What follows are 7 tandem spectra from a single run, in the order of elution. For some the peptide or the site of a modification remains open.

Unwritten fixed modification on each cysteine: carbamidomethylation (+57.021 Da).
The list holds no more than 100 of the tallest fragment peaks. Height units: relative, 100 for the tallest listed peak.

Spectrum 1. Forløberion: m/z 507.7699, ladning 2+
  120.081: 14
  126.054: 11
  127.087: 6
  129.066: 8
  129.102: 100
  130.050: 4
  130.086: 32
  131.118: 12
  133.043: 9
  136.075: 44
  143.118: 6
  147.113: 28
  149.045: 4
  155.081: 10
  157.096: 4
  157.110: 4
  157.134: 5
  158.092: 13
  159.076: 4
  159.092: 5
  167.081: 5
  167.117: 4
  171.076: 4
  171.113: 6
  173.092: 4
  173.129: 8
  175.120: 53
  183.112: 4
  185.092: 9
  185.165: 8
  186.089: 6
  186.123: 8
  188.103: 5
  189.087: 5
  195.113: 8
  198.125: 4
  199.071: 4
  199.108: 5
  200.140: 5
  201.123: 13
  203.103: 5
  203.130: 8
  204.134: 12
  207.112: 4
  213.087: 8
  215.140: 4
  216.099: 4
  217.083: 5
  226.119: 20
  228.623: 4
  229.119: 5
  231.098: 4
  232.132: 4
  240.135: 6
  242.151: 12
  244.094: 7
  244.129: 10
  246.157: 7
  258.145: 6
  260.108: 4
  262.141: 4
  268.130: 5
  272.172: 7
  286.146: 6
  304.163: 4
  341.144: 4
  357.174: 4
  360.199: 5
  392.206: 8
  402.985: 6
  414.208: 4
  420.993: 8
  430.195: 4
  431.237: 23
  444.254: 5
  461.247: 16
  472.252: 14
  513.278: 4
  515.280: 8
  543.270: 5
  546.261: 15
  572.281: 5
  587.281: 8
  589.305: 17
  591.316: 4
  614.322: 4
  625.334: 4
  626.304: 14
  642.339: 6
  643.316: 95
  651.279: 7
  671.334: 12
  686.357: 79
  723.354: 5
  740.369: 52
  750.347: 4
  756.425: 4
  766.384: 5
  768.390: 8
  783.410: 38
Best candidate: IDPPQTGQR picked at isotope +3
Chance of being right: 99%
Chemical formula: C42H70N14O15; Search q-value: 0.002; Order not fixed by the main ion series: I1-D2, G7-Q8
Peak annotations:
ion	m/z
y1	175.120
y3	360.199
y4	461.247
y5	589.305
y6	686.357
y7	783.410
y7++	392.206
b2	229.119
y1-H2O	157.110
y1-NH3	158.092
y5-NH3	572.281
y7-NH3	766.384
a2	201.123

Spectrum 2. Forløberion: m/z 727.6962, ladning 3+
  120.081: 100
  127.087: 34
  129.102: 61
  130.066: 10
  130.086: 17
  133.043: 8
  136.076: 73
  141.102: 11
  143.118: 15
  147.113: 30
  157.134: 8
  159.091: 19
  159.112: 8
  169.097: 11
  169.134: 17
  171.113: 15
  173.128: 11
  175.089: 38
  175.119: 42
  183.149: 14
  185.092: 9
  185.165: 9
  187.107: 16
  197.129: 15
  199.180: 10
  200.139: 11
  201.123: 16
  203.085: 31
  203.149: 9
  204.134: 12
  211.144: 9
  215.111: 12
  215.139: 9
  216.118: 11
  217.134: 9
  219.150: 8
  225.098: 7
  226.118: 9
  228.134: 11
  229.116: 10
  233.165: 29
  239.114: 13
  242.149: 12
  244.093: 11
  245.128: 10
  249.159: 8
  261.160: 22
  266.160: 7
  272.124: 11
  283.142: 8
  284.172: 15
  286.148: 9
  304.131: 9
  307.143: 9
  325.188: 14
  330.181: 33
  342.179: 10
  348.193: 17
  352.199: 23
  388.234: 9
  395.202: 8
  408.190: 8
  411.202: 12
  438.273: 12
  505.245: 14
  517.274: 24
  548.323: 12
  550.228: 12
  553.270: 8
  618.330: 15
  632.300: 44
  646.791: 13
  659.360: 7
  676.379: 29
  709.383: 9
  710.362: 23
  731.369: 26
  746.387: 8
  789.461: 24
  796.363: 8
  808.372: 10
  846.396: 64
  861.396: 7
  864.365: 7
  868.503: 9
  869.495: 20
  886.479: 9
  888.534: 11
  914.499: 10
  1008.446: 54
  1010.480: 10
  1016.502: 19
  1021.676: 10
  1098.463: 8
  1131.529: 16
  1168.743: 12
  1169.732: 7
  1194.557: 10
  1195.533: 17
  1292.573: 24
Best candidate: THLPVQLVPPSFWEQNCK picked at isotope +1
Chance of being right: 90%
Chemical formula: C100H150N26O27S; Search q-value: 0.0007; Source protein: Sulfotransferase (SULT1C, Q90WR6); Residues: 119-136; Protein's organism: Gallus gallus; Order not fixed by the main ion series: T1-H2, P4-V5, S11-F12, W13-N16
Peak annotations:
ion	m/z
y1	147.113
y2	307.143
y6	864.365
y8	1098.463
y10	1292.573
y10++	646.791
b2	239.114
b3	352.199
b5	548.323
b6	676.379
b7	789.461
b8	888.534
y1-H2O	129.102
y1-NH3	130.086
b6-NH3++	330.181
int(PVQ)	325.188
int(LPVQ)	438.273
int(SFWE)	550.228
imm. F	120.081
imm. C(cam)	133.043
imm. W	159.091

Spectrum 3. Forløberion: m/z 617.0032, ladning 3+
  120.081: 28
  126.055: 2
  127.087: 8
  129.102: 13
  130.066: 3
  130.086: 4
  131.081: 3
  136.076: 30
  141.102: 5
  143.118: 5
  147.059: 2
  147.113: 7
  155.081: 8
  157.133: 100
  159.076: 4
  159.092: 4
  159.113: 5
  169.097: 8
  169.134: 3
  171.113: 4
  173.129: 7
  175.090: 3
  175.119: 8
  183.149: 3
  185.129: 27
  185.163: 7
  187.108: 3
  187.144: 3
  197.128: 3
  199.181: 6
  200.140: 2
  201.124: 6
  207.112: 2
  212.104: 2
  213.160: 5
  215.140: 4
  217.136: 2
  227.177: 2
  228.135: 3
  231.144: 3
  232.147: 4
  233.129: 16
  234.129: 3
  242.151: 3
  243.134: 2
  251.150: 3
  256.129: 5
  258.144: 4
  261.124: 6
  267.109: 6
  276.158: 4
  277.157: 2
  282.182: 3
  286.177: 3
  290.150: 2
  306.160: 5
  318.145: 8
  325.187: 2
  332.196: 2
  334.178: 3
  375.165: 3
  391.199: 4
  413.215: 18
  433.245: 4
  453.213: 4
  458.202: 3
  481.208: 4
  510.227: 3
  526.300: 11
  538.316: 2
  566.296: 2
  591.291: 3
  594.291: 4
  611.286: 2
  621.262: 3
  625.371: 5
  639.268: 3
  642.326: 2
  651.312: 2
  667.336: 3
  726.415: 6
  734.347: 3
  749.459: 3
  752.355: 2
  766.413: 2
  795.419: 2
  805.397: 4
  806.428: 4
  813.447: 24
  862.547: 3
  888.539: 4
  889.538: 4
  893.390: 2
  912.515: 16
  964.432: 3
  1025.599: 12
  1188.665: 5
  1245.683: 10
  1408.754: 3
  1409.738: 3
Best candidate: AITGPYGYLVSTVLHEK picked at isotope +1
Chance of being right: 99%
Chemical formula: C86H134N20O25; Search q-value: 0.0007; Order not fixed by the main ion series: A1-I2, G4-P5
Peak annotations:
ion	m/z
y1	147.113
y2	276.158
y3	413.215
y3++	207.112
y4	526.300
y5	625.371
y6	726.415
y7	813.447
y8	912.515
y9	1025.599
y10	1188.665
y11	1245.683
y12	1408.754
b2	185.129
b3	286.177
y1-H2O	129.102
y1-NH3	130.086
y2-H2O	258.144
y2-NH3++	130.066
b4-H2O	325.187
b7-H2O	642.326
b8-H2O	805.397
a2	157.133
int(GP-CO)	127.087
int(TG-CO)	131.081
int(GP)	155.081
int(TG)	159.076
int(VS-CO)	159.113
int(VS-H2O)	169.097
int(TV-CO)	173.129
int(LV-CO)	185.163
int(VS)	187.108
int(IT-CO)	187.144
int(IT-H2O)	197.128
int(TV)	201.124
int(LV)	213.160
int(IT)	215.140
int(PY-CO)	233.129
int(LH)	251.150
int(TGP)	256.129
int(PY)	261.124
int(HE)	267.109
int(YL)	277.157
int(GPY)	318.145
int(GYL)	334.178
int(GPYG)	375.165
int(GYLV)	433.245
int(PYGY)	481.208
int(PYGYL)	594.291
imm. Y	136.076

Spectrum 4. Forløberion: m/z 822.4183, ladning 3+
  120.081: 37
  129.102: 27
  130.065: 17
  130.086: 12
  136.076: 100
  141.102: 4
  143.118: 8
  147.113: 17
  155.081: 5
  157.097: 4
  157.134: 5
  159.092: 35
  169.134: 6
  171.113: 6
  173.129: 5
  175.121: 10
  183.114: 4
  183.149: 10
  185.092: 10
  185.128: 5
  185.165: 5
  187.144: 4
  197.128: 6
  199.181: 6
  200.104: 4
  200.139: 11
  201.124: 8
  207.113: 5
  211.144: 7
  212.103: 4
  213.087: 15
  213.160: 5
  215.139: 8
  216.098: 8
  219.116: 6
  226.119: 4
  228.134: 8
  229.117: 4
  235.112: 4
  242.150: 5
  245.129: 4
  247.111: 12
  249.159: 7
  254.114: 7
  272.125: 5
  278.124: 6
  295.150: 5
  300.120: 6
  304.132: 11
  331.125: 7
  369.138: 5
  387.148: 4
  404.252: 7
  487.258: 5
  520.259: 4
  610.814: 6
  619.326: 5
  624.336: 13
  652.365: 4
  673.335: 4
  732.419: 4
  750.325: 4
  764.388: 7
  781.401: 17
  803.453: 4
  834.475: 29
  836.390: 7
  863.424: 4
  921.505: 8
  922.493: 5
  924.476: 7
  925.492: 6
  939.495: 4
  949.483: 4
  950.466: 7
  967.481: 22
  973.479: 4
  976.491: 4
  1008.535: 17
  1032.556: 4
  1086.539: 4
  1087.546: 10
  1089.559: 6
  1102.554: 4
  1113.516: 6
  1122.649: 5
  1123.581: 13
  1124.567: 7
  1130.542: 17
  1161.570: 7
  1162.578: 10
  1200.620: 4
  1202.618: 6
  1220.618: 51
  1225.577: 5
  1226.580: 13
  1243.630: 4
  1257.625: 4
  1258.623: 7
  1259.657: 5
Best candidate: RHPFLEWYIPDSSPLGYSGLK picked at isotope +3
Chance of being right: 90%
Chemical formula: C117H168N28O31; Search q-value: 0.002; Source protein: Sulfotransferase (SULT1C, Q90WR6); Residues: 86-106; Protein's organism: Gallus gallus; Order not fixed by the main ion series: R1-I9, P10-D11, G16-Y17, S18-L20
Peak annotations:
ion	m/z
y1	147.113
y4	404.252
y6	624.336
y8	834.475
y9	921.505
y10	1008.535
y12	1220.618
y12++	610.814
b14++	863.424
y1-H2O	129.102
y1-NH3	130.086
y12-H2O	1202.618
int(SSP-H2O)	254.114
int(SSP)	272.125
int(PDS)	300.120
int(PFLE)	487.258
int(PFLEW)	673.335
imm. F	120.081
imm. Y	136.076
imm. W	159.092

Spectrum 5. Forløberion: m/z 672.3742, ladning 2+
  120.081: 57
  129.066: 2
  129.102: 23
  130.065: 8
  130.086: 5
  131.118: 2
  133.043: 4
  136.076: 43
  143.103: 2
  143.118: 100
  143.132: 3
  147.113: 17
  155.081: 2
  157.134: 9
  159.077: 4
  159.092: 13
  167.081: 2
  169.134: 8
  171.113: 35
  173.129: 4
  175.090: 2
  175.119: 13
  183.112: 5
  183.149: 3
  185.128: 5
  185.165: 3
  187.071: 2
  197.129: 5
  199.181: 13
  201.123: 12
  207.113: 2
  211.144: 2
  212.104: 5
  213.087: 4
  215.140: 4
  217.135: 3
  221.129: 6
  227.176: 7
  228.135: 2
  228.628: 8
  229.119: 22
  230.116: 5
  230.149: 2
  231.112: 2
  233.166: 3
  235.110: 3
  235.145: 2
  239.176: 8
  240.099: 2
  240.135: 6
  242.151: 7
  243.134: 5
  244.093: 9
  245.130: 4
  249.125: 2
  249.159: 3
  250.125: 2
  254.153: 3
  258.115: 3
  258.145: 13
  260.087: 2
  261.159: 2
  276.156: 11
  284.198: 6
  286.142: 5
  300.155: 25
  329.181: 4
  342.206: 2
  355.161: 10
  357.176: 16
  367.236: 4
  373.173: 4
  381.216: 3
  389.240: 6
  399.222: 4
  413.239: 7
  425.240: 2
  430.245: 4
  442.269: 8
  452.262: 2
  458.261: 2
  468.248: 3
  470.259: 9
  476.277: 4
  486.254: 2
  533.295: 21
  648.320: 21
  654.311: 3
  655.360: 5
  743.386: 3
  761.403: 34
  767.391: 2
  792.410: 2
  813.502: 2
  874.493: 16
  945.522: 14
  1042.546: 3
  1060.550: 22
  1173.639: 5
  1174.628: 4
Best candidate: unassigned

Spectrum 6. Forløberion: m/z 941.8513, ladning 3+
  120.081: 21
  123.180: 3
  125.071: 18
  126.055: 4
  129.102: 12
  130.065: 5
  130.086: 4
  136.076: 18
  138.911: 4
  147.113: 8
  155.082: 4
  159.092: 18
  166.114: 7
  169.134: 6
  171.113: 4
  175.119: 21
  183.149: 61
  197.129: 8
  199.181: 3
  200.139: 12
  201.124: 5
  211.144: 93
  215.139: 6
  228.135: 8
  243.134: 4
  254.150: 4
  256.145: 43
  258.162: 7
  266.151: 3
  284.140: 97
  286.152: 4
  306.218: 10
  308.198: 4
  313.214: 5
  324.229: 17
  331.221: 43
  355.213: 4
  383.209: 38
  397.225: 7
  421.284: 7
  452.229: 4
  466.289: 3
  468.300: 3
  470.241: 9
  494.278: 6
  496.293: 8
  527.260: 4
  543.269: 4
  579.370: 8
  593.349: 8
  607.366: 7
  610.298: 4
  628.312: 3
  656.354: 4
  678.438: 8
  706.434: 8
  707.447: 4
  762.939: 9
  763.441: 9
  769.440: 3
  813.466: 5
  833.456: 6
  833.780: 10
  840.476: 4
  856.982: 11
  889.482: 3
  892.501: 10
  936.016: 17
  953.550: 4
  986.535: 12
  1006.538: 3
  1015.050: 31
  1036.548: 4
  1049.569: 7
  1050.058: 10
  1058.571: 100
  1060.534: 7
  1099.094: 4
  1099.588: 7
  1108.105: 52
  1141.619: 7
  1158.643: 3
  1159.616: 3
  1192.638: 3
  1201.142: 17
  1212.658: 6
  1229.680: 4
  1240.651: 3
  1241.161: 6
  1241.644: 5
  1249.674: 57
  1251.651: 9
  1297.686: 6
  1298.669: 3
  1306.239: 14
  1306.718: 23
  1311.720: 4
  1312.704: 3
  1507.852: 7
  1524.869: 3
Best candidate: LPLPWVSGTSASTPVVAGMLALINDRR picked at isotope +2
Chance of being right: 99%
Chemical formula: C126H209N35O36S; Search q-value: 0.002; Source protein: Tripeptidyl-peptidase 1 (TPP1, A0A8V0XEP8); Residues: 474-500; Protein's organism: Gallus gallus; Order not fixed by the main ion series: L1-P2, P14-V16, G18-D25
Peak annotations:
ion	m/z
y1	175.119
y2	331.221
y2++	166.114
y10	1158.643
y11	1229.680
y14	1524.869
y14++	762.939
y15++	813.466
y16++	856.982
y17++	892.501
y18++	936.016
y19++	986.535
y20++	1015.050
y21++	1058.571
y22++	1108.105
y23++	1201.142
y24++	1249.674
b2	211.144
b3	324.229
b4	421.284
b5	607.366
b6	706.434
b13	1297.686
y4-NH3	543.269
y5-NH3	656.354
y6-NH3	769.440
y7-NH3	840.476
y8-NH3	953.550
y10-NH3	1141.619
y11-NH3	1212.658
y12-NH3	1311.720
y14-NH3	1507.852
y20-NH3++	1006.538
y21-H2O++	1049.569
y21-NH3++	1050.058
y22-H2O++	1099.094
y22-NH3++	1099.588
y23-NH3++	1192.638
y24-H2O++	1240.651
y24-NH3++	1241.161
b3-H2O	306.218
a2	183.149
a5	579.370
a6	678.438
int(PV-CO)	169.134
int(VA)	171.113
int(PV)	197.129
int(IN-CO)	200.139
int(IN)	228.135
int(PW-CO)	256.145
int(PW)	284.140
int(PLP)	308.198
int(PWV)	383.209
int(LPW)	397.225
int(PWVS)	470.241
int(PLPW)	494.278
int(LPWV)	496.293
int(PWVSG)	527.260
int(PLPWV)	593.349
int(PWVSGT)	628.312
imm. W	159.092
y14++ iso1	763.441

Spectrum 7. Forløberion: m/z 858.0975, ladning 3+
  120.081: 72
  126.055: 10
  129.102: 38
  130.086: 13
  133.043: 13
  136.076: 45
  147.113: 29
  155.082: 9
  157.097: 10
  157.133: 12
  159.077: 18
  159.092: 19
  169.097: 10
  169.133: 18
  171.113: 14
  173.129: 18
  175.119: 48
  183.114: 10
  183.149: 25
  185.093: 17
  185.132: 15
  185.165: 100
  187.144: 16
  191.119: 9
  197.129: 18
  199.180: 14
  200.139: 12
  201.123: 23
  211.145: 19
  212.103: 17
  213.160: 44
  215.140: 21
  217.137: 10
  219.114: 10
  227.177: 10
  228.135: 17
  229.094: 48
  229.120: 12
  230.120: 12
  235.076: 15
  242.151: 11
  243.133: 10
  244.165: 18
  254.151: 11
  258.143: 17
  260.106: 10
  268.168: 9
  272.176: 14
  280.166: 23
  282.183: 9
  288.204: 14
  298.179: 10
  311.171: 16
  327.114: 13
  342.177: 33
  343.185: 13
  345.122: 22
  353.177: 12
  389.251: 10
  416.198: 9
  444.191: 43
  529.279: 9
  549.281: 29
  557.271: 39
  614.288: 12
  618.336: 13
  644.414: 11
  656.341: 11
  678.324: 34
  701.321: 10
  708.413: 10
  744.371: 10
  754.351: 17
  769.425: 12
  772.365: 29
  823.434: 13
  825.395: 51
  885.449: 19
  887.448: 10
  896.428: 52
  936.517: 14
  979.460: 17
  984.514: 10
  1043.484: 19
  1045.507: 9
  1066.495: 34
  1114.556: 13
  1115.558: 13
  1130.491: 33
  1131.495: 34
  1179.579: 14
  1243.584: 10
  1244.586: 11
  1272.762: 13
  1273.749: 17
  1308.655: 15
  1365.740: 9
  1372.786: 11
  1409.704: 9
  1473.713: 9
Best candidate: VIPSCVIGSAITGALSM[Oxidation]AFECTLR picked at isotope +3
Chance of being right: 90%
Chemical formula: C110H185N29O35S3; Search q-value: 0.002; Order not fixed by the main ion series: V1-I2, P3-C5, G8-A10, I11-A14, S16-M17
Peak annotations:
ion	m/z
y1	175.119
y2	288.204
y3	389.251
y4	549.281
y5	678.324
y6	825.395
y7	896.428
y9	1130.491
y10	1243.584
b2	213.160
b5	557.271
b6	656.341
b7	769.425
b10	984.514
y9-CH4SO	1066.495
y10-CH4SO	1179.579
a2	185.165
a5	529.279
int(GAL)	242.151
int(IGS)	258.143
int(IPS-H2O)	280.166
int(IPS)	298.179
int(PSC-H2O)	327.114
int(PSC)	345.122
int(PSCV)	444.191
imm. F	120.081
imm. C(cam)	133.043
y9 iso1	1131.495
y10 iso1	1244.586

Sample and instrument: The digest was prepared with trypsin. Precursors were fragmented using HCD; instrument: Q Exactive HF.